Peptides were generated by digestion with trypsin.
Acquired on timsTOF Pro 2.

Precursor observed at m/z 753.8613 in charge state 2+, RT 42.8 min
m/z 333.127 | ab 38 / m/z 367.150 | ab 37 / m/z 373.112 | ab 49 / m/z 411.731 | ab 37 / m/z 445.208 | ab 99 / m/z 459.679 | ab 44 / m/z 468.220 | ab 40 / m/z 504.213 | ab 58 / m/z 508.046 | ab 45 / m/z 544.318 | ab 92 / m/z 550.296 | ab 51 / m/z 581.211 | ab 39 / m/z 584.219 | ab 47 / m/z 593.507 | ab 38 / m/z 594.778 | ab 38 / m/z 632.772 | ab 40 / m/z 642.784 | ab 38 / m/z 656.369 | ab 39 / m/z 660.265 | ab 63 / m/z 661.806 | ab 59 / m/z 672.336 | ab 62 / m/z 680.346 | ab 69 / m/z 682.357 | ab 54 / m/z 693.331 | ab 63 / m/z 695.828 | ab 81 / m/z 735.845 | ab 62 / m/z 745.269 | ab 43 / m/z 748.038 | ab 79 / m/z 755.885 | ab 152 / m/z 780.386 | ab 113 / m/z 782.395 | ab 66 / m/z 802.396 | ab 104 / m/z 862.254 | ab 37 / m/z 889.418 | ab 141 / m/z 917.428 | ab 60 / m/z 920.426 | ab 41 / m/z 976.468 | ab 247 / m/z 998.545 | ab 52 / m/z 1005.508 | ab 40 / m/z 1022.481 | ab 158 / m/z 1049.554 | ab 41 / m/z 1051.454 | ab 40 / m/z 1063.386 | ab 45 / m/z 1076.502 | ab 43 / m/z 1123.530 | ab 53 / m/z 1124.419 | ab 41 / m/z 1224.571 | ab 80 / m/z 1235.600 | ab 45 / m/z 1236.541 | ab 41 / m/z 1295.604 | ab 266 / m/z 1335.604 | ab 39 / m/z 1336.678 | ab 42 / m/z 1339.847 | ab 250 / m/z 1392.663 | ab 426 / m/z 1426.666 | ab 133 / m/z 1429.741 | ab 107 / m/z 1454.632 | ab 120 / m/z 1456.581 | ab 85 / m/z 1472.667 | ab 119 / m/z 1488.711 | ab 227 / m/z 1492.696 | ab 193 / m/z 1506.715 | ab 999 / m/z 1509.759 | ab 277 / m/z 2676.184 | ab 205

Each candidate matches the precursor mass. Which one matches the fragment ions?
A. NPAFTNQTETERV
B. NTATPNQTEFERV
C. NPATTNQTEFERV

Answer C: NPATTNQTEFERV.

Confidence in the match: 0.99
Ions assigned:
550.296 y4
780.386 y6
1022.481 y8
1123.530 y9
1224.571 y10
1295.604 y11
1392.663 y12